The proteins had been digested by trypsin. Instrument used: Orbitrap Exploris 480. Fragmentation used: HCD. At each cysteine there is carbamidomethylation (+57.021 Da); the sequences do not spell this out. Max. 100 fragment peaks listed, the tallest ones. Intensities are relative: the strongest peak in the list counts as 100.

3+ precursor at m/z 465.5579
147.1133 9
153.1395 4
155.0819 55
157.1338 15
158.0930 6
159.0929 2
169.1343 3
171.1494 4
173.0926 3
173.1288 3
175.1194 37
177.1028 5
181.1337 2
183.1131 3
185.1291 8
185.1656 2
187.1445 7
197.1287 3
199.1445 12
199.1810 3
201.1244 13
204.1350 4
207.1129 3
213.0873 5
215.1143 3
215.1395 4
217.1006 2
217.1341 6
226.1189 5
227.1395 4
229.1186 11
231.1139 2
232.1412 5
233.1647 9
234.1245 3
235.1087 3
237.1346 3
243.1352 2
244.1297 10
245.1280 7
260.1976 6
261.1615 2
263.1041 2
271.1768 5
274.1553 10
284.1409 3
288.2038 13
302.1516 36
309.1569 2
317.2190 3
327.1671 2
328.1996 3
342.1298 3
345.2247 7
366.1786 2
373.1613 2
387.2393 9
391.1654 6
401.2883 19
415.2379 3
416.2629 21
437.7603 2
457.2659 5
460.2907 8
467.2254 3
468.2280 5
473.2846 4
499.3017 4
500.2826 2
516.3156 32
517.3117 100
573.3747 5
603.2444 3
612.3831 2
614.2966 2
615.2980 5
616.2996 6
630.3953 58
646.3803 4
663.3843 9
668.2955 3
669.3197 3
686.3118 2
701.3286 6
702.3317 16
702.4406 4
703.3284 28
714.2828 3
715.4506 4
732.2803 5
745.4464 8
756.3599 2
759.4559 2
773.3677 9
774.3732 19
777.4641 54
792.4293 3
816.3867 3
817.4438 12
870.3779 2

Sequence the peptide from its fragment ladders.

The 3+ precursor ion, m/z 465.5579, has neutral mass 1393.652 Da.

y series from the C-terminal end, starting value H2O + H+ (19.018):
y1 175.1194: +156.1016 = R
y2 288.2038: +113.0844 = L/I
y3 401.2883: +113.0845 = L/I
y4 516.3156: +115.0273 = D
y5 663.3843: +147.0687 = F
y6 792.4293: +129.0450 = E
Beyond the last y ion, up to the whole peptide (MH+): 602.23 = a gap that this step does not resolve

b ladder as read from the N-terminus, with a proton (1.007) as the base:
b2 244.1297: +243.1224 = maybe D + K, or R + S; order not shown
b3 391.1654: +147.0357 = M(+15.99)
b5 603.2444: +212.0790 = maybe D + P; order not shown

What the steps support is (243.1224 Da)M(+15.99)(212.0790 Da)EFDLLR; they leave the rest open. L is written for L/I.

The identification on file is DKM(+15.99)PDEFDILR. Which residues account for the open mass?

243.1224 = DK (calculated 243.122)
212.0790 = PD (calculated 212.080)
The whole peptide comes to 1393.655 Da, against 1393.652 measured.

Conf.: 0.99
Peak identities: 158.0930 (y1-NH3) | 175.1194 (y1) | 226.1189 (b2-H2O) | 244.1297 (b2) | 271.1768 (y2-NH3) | 288.2038 (y2) | 327.1671 (b3-CH4SO) | 391.1654 (b3) | 401.2883 (y3) | 516.3156 (y4) | 603.2444 (b5) | 663.3843 (y5) | 714.2828 (b6-H2O) | 792.4293 (y6)
Likely co-fragmented peptide: GPFITALGR (2+, m/z 466.27): 155.0819 (b2) | 232.1412 (y2) | 302.1516 (b3) | 345.2247 (y3) | 415.2379 (b4) | 416.2629 (y4) | 517.3117 (y5) | 630.3953 (y6) | 777.4641 (y7)